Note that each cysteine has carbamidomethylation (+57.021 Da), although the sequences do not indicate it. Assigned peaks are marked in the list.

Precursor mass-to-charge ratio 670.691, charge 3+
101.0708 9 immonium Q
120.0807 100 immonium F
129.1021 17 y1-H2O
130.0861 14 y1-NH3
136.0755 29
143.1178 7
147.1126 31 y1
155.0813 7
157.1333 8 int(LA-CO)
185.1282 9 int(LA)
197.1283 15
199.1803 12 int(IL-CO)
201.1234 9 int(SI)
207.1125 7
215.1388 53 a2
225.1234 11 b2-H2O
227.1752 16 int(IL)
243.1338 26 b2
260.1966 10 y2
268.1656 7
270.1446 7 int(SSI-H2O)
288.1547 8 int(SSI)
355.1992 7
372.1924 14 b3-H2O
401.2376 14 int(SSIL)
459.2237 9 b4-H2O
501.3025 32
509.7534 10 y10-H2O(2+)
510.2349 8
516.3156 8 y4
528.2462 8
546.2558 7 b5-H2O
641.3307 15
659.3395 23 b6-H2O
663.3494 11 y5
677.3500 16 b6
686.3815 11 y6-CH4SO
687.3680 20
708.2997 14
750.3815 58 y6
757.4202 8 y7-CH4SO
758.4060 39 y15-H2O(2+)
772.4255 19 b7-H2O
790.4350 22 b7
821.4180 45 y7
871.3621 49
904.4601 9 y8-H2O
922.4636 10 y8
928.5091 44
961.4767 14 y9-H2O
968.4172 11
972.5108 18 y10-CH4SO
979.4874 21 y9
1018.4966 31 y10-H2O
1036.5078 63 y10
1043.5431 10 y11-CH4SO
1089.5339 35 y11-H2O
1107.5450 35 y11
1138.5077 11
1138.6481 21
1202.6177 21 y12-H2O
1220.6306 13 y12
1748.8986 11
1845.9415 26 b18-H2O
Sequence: ELFSSILLAGGTASM(+15.99)QQLK (confident, 99%)
Modifications: oxidation on M15
Molecular formula: C88H148N22O29S
Calculated monoisotopic mass: 2009.0503 Da
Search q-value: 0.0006
Measured neutral mass: 2009.051 Da
Order taken from the database: E1-L2, F3-I6

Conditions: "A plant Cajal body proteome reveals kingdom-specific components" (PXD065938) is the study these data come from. The sample is from Nicotiana benthamiana. Sample details: material: leaf nuclear fractions and isolated Cajal bodies; extract: fluorescence-activated sorted nuclei and particles, crosslink reversed; method: label-free, Orbitrap Exploris 480, top20 HCD; pooled peak list. The sample was digested using trypsin. Fragment peaks have been charge-reduced to 1+ wherever their charge could be determined.